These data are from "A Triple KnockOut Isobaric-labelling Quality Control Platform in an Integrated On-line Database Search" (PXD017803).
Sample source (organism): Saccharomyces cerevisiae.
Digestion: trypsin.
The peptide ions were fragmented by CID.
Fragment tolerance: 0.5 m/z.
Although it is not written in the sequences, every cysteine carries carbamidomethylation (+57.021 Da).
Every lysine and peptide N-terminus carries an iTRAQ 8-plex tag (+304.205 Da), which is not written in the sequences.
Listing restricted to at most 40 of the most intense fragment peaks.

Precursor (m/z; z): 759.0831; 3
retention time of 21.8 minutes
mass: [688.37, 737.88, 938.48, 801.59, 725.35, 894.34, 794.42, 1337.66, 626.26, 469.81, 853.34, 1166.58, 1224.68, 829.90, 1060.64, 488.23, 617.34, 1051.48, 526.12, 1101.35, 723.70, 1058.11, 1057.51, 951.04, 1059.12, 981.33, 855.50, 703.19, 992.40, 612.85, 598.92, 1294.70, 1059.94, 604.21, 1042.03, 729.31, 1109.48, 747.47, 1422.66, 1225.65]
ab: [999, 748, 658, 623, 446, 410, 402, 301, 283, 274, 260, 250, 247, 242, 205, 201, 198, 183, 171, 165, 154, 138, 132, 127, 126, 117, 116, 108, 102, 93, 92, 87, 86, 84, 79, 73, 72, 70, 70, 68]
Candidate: TGYVQQQDIHIAELTVR [firm]
Mods: only the fixed ones | Calculated mass: 2274.2275 Da | Mass error: -0.0 ppm | Share of listed intensity explained: 83% | Bonds covered: 12 of 16 | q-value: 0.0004 | Organism: Saccharomyces cerevisiae | Observed mass: 2274.227 Da
Fragment ions: {"469.81": "y8^2", "488.23": "y4", "526.12": "y9^2", "612.85": "b8^2", "617.34": "y5", "626.26": "b3", "688.37": "y6", "725.35": "b4", "737.88": "b10^2", "794.42": "b11^2", "801.59": "y7", "829.90": "b12^2", "853.34": "b5", "894.34": "b13^2", "938.48": "y8", "951.04": "b14^2", "981.33": "b6", "992.40": "b15-H2O^2", "1042.03": "b16-H2O^2", "1051.48": "y9 or b16^2", "1109.48": "b7", "1166.58": "y10", "1224.68": "b8", "1225.65": "b8 M+1", "1294.70": "y11", "1337.66": "b9", "1422.66": "y12"}